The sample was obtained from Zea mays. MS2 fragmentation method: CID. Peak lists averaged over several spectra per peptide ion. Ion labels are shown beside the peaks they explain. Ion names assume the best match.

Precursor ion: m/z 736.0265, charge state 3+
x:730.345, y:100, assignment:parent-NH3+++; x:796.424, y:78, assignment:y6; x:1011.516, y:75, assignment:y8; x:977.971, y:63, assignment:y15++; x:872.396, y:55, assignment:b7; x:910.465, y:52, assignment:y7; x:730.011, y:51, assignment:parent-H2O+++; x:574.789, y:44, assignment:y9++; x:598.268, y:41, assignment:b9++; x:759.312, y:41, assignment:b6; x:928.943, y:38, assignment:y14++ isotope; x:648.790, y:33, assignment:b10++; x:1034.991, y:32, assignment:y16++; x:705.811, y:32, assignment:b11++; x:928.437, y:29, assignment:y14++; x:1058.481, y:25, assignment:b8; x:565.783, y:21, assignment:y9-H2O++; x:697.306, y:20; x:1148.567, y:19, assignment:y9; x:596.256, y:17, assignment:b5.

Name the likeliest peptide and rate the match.
HNVMNYLWHTNPYFTLR
Match probability: 0.99

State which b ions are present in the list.
b5, b6, b7, b8, b9, b10 and b11.